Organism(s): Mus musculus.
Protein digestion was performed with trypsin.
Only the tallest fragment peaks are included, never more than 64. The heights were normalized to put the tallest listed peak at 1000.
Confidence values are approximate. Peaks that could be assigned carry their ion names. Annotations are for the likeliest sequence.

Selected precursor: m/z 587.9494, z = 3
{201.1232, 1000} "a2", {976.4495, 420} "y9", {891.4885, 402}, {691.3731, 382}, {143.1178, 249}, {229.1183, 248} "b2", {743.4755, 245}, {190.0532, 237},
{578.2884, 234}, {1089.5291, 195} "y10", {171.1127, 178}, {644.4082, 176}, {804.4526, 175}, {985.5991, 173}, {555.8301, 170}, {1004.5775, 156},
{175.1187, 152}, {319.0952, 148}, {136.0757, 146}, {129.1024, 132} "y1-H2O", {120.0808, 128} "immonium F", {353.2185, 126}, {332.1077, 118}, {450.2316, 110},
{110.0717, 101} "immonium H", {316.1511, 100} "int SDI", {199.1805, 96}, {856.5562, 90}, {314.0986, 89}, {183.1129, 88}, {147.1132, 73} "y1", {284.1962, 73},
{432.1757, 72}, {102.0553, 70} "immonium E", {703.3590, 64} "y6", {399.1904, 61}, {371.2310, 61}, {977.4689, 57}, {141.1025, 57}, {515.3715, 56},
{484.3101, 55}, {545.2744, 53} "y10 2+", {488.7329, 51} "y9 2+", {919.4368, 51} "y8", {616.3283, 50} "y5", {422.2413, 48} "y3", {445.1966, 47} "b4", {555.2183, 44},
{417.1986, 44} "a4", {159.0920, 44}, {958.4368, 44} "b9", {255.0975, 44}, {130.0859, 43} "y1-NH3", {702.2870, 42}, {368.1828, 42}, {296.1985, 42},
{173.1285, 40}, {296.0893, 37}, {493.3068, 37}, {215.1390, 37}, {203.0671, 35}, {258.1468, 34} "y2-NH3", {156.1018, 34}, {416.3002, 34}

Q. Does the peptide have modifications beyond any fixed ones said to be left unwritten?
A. None.

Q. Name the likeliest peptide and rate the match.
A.
  DLESDIIGDTSGHFQK: high
Probably mixed in: GILSLIQSSTR, 2+, precursor 587.84. Ions: 171.1127 (b2), 175.1187 (y1), 284.1962 (b3), 371.2310 (b4), 450.2316 (y4), 578.2884 (y5), 691.3731 (y6), 891.4885 (y8), 1004.5775 (y9)